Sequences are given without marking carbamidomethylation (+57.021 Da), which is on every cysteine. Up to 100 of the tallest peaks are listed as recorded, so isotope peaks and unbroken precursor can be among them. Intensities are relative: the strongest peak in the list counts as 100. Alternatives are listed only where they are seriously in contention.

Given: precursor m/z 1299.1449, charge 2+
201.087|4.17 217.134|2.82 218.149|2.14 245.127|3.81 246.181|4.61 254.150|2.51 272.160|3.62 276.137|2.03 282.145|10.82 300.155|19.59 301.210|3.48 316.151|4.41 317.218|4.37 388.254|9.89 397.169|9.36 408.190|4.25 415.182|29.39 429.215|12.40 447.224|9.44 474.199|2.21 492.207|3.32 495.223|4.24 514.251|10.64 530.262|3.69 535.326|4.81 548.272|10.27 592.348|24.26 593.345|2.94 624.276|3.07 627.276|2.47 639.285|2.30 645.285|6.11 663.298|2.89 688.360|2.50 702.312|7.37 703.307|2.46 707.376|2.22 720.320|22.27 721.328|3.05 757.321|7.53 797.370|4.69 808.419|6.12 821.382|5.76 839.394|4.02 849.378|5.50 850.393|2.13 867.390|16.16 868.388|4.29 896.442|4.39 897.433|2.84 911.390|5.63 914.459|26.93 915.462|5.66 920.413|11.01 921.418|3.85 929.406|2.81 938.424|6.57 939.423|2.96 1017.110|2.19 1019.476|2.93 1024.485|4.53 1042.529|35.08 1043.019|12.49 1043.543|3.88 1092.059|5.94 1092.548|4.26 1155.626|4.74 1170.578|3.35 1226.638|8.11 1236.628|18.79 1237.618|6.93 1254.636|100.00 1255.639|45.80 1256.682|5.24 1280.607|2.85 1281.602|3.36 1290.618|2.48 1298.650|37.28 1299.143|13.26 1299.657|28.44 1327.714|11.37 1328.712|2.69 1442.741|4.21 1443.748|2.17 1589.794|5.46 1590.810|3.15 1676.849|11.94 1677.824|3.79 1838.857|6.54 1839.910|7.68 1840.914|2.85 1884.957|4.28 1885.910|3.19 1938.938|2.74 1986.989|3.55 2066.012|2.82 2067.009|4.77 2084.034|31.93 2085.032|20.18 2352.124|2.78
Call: [Formyl]-ATVDVPFYSFDATIKPENVNDVK, probability 70%; alternatively AT[Formyl]VDVPFYSFDATIKPENVNDVK, probability 20%
Protein: Putative lipoprotein (PBR_1964, D8DWD4)
Organism: Segatella baroniae
Peak labels (top candidate): b2 201.087, y2 246.181, a3 272.160, b3-H2O 282.145, b3 300.155, int TVD 316.151, b4-H2O 397.169, int PFY 408.190, b4 415.182, int PFYS 495.223, b5 514.251, y6 688.360, int PFYSFD 757.321, y8-H2O 896.442, y8-NH3 897.433, y8 914.459, y8 iso1 915.462, y18++ 1042.529, y19++ 1092.059, y10 1155.626, y11 1256.682, precursor-NH3++ 1290.618, precursor++ 1299.143, y12 1327.714, y12 iso1 1328.712, y13 1442.741, y13 iso1 1443.748, y15 1676.849, y16 1839.910, y16 iso1 1840.914, y17 1986.989, y18-H2O 2066.012, y18-NH3 2067.009, y18 2084.034, y18 iso1 2085.032, b21 2352.124

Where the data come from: The sample originates from Segatella baroniae B14. Conditions of this sample: strain: B14; material: cells; medium: M2-B. Digestion of the proteins employed trypsin. Peptides were fragmented with HCD and the spectra were recorded on Q Exactive HF.